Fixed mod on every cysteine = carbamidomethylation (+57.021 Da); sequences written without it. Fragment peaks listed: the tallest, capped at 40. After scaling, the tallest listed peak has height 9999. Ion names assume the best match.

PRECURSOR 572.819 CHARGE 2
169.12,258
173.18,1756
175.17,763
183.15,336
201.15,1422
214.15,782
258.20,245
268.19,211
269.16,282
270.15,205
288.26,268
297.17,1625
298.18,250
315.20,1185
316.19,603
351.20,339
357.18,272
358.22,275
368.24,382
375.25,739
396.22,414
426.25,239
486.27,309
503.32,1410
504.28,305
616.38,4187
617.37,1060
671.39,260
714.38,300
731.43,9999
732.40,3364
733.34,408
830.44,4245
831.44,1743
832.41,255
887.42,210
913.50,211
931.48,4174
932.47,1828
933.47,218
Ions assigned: 175.17 [y1], 288.26 [y2], 375.25 [y3], 503.32 [y4], 616.38 [y5], 731.43 [y6], 830.44 [y7], 931.48 [y8], 214.15 [b3], 315.20 [b4], 358.22 [y3-NH3], 486.27 [y4-NH3], 714.38 [y6-NH3], 913.50 [y8-H2O], 297.17 [b4-H2O], 396.22 [b5-H2O], 504.28 [y4 13C], 617.37 [y5 13C], 732.40 [y6 13C], 831.44 [y7 13C], 932.47 [y8 13C]
First choice: GGVTVDIQSLR
Assignment confidence: 99%
PTMs: none; Explained intensity: 83%; Backbone bonds with an ion: 8 of 10; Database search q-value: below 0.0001; Protein: SSU ribosomal protein S1P (Tery_2502, Q111W5); Position in protein: 136-146; Species: Trichodesmium erythraeum; Measured neutral mass: 1143.623 Da; Residues whose order the peaks leave open: G1-V3

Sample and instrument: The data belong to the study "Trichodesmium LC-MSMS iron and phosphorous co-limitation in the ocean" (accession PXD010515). The specimen is from Trichodesmium erythraeum IMS101. Recorded for this sample: strain: IMS101. The digestion used trypsin. MS/MS acquired on Orbitrap Fusion. The fragment scans are low resolution (about ±0.5 m/z).